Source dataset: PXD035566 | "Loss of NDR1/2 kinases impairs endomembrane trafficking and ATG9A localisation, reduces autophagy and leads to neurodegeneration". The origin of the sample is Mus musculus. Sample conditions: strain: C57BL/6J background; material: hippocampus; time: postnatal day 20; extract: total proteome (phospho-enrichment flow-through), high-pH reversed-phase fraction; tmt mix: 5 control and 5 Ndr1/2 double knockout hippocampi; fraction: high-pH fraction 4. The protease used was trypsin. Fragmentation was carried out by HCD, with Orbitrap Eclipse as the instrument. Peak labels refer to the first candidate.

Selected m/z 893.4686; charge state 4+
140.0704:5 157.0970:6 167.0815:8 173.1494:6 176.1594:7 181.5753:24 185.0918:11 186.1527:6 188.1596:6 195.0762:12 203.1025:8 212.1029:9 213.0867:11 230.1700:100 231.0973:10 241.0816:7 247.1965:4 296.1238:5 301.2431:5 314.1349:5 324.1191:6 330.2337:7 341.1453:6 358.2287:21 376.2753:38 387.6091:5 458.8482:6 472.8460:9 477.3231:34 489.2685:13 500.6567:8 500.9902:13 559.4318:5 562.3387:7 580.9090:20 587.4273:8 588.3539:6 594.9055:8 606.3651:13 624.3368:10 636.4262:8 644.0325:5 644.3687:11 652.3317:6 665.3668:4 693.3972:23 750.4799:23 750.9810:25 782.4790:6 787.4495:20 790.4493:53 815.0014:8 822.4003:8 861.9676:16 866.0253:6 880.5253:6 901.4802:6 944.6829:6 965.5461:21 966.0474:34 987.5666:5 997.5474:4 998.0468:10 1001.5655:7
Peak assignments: intact tag at 230.1700, internal PSE-H2O at 296.1238, internal PSE at 314.1349, y1 at 376.2753, b2 2+ at 472.8460, y2 at 477.3231, a1 at 559.4318, b1 at 587.4273, y3-H2O at 588.3539, b4 2+ at 594.9055, y3 at 606.3651, b11 3+ at 665.3668, y4 at 693.3972, b7 2+ at 782.4790, y5 at 790.4493, y6-NH3 at 901.4802, b2 at 944.6829, b11 2+ at 997.5474, b11 2+ M+1 at 998.0468
Top hit: [TMT6plex]-K[TMT6plex]K[TMT6plex]PFM[Oxidation]LDEEGDAQTEETQPSETK[TMT6plex]
Assignment confidence: 0.90
Formula: C143[13C]16H256N32[15N]4O53S; Theoretical neutral mass: 3569.8582 Da; Share of listed intensity explained: 42%; Order taken from the database: P3-F4, M5-D7, E8-D11, A12-Q18
Apparently also in the isolation window: [TMT6plex]-QMYM[Oxidation]SLPQGEK[TMT6plex], charge 2, m/z 893.47; its peaks: b2 at 489.2685, y3 at 562.3387, b3 at 652.3317, y5 at 787.4495, y7 at 987.5666